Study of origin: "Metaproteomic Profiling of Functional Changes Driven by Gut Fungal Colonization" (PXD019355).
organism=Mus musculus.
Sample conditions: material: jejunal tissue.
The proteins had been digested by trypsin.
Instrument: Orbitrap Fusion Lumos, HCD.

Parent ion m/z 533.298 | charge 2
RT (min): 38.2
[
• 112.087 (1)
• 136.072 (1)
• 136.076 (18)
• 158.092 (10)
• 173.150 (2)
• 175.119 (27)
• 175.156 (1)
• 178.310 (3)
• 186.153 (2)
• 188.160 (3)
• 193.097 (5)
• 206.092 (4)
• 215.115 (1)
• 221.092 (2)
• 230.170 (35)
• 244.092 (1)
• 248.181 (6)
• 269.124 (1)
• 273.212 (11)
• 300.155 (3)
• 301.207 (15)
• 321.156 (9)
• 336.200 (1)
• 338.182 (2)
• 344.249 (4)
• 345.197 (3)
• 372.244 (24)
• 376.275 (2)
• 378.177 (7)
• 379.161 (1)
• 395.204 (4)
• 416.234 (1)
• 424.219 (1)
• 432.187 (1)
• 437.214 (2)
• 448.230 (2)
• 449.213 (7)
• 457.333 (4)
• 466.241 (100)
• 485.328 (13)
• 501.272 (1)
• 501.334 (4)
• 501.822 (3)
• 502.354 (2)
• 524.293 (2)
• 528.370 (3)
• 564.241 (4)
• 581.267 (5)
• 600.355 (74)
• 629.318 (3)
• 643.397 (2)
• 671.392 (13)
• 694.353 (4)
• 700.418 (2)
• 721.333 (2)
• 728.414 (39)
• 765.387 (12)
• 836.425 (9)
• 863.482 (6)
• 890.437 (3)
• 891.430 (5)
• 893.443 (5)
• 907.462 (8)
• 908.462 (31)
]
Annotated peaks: imm R-NH3 112.087; imm Y 136.076; y1-NH3 158.092; y1 175.119; internal-GY-CO 193.097; internal-GY 221.092; whole tag 230.170; internal-DAG 244.092; a1 273.212; internal-AID 300.155; b1 301.207; y2-NH3 321.156; y2 338.182; a2 344.249; b2 372.244; y3-NH3 378.177; y3 395.204; y4-H2O 448.230; y4-NH3 449.213; a3 457.333; y4 466.241; b3 485.328; parent-H2O²⁺ 524.293; y5-NH3 564.241; y5 581.267; b4 600.355; a5 643.397; b5 671.392; y6 694.353; a6 700.418; b6 728.414; y7 765.387
Peptide call: (tmt)-AAIDAGYR, firm, 99%
PTMs: a TMT 6/10/11-plex tag on the N-terminus
Chemical formula: C44[13C]4H77N12[15N]O14
Calculated monoisotopic mass: 1064.5817 Da
Share of listed intensity explained: 79%
Neutral mass: 1064.581 Da
Stretches of unproven order: none